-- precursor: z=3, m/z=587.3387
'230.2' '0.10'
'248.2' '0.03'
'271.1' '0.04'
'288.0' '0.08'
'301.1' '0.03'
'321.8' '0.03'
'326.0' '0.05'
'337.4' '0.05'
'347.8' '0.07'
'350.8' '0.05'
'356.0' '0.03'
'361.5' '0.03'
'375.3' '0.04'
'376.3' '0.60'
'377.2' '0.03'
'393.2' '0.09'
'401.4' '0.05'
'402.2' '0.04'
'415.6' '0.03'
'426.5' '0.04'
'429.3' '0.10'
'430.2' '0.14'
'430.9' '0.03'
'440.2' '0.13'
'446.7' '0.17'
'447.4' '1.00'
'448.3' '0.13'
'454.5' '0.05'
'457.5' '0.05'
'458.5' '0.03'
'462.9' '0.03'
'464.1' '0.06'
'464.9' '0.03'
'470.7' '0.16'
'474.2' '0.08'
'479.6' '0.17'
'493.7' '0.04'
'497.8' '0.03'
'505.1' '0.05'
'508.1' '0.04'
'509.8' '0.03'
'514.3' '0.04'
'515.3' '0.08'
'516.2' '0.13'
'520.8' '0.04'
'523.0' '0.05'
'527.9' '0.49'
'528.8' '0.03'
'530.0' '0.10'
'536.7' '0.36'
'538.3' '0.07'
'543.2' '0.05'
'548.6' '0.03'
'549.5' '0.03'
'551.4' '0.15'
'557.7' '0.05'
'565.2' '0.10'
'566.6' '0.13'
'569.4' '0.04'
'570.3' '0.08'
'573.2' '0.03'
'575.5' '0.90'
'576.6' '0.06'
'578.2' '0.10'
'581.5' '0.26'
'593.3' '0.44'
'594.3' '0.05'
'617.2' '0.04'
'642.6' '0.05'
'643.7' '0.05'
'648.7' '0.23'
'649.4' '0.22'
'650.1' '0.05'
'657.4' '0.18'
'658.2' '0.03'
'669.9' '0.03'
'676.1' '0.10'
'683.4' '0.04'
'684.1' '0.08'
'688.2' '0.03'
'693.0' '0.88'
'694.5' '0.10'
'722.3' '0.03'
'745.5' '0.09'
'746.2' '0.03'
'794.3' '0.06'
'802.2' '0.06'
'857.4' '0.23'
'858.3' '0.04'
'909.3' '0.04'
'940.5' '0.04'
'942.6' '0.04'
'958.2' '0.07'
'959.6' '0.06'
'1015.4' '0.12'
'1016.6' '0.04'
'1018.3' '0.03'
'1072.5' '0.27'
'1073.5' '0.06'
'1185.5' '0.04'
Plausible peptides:
1. [+229.1629]-SLTYYTNLQAK[+229.1629] | 99%
PTMs: a TMT 6/10/11-plex tag on the N-terminus and a TMT 6/10/11-plex tag on K11
Calculated monoisotopic mass: 1758.9922 Da
Mass error: +1.2 ppm
Explained intensity: 57%
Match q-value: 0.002
From protein: Mechanosensitive cation channel TMEM63A (Tmem63a, Q91YT8)
Taxon: Mus musculus
Stretches of unproven order: S1-L2, T3-Y4
Interpreted peaks: 376.3: y1, 447.4: y2, 575.5: y3, 430.2: b2, 694.5: b4, 857.4: b5, 479.6: b6^2, 1072.5: b7, 536.7: b7^2, 1185.5: b8, 593.3: b8^2, 693.0: b10^2, 470.7: b6-H2O^2, 527.9: b7-H2O^2, 429.3: b5^2 or y2-H2O, 581.5: parent-H2O^3, 377.2: y1+i, 448.3: y2+i, 576.6: y3+i, 858.3: b5+i, 1073.5: b7+i

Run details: The study covers Homo sapiens and Mus musculus. Protease: trypsin. Fragmentation was done with CID. Fragment m/z values are accurate only to about 0.5.